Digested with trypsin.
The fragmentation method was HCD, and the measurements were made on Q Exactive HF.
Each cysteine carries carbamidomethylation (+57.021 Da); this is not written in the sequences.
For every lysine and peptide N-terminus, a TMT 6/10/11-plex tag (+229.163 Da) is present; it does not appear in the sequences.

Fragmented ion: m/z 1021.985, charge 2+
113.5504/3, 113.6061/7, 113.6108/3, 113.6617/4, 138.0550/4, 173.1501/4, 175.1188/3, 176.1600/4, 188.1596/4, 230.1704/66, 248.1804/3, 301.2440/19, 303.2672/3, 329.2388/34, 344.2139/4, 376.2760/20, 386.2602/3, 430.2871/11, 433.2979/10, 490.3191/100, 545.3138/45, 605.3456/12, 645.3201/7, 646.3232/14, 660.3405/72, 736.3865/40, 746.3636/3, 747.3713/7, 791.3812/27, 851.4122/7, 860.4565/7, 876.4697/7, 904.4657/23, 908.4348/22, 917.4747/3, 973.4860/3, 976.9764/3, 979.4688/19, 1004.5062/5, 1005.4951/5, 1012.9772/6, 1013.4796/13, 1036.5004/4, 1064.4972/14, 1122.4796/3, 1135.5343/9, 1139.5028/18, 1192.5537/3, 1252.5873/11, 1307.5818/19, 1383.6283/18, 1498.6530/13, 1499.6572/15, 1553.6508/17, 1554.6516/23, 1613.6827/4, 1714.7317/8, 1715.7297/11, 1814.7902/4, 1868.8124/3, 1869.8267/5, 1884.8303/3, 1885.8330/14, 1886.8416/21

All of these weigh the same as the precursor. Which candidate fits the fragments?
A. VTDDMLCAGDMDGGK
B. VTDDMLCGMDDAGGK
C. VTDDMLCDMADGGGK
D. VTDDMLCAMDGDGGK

A
The matched b and y ions number 25 for A, 18 for B, 18 for C and 21 for D.

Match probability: 99%
Peak annotations:
m/z 490.32: y3
m/z 660.34: b4
m/z 230.17: tag ion
m/z 545.31: b3
m/z 736.39: y5
m/z 329.24: b1
m/z 791.38: b5
m/z 904.47: b6
m/z 1554.65: b12 13C
m/z 908.43: y7
m/z 376.28: y1
m/z 301.24: a1
m/z 1307.58: b10
m/z 979.47: y8
m/z 1383.63: y11
m/z 1139.50: y9
m/z 1553.65: b12
m/z 1499.66: y12 13C
m/z 1064.50: b7
m/z 1498.65: y12
m/z 1013.48: precursor-NH3^2
m/z 605.35: y4
m/z 1715.73: y14 13C
m/z 1252.59: y10
m/z 430.29: b2
m/z 433.30: y2
m/z 1135.53: b8
m/z 1714.73: y14
m/z 851.41: y6
m/z 876.47: a6
m/z 1012.98: precursor-H2O^2
m/z 1613.68: y13
m/z 1036.50: a7
m/z 1192.55: b9
m/z 1122.48: y9-NH3